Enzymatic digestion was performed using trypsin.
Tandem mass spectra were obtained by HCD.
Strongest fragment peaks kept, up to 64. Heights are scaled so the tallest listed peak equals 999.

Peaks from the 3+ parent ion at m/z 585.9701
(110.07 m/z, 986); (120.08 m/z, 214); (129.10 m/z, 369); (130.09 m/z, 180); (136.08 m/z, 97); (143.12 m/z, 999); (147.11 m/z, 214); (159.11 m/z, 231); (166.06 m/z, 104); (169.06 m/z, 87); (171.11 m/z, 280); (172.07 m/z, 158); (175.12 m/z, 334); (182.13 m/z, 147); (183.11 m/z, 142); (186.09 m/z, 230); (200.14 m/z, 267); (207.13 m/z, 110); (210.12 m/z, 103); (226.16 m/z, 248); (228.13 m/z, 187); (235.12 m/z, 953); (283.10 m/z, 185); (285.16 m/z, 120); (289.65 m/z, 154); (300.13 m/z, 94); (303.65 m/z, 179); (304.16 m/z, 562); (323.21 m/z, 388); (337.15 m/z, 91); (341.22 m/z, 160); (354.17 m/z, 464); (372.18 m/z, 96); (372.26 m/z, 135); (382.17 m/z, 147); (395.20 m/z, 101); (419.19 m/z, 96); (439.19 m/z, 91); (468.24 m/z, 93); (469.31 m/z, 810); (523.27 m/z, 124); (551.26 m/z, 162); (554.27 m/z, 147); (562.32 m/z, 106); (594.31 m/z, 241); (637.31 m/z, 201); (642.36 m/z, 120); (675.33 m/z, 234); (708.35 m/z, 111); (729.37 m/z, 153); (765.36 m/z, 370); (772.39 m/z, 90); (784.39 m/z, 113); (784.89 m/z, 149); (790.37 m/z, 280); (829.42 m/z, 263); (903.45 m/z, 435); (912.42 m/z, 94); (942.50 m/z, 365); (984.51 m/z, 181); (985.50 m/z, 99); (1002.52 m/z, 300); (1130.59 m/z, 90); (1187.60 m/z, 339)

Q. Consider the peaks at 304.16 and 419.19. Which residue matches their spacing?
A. The gap equals 115.03 and corresponds to aspartate (D), which has a residue mass of 115.03.

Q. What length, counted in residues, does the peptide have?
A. 16 amino acid residues.

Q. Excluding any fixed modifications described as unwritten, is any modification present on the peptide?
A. No, there is none to report.

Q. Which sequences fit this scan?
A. AVQGNVGQVLDQKDER (99%)

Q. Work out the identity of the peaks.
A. {"175.12": "y1 +R", "304.16": "y2 +E", "419.19": "y3 +D", "790.37": "y6 +DQK", "903.45": "y7 +L", "1002.52": "y8 +V", "1187.60": "y10 +GQ", "594.31": "y10++", "729.37": "y13++ +GNV", "171.11": "b2 +AV", "984.51": "y8-H2O", "985.50": "y8-NH3", "784.39": "y14-H2O++", "784.89": "y14-NH3++", "143.12": "a2", "285.16": "internal VQG", "300.13": "internal QGN", "341.22": "internal QVL"}

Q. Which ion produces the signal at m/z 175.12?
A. Ion: y1. m/z: 175.12. Corresponds to the last residue (R), charge 1+.

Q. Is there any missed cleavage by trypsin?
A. Count: 1. Location: after K13.

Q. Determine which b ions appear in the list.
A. b2.

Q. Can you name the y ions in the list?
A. y1, y2, y3, y6, y7, y8, y10 and y13.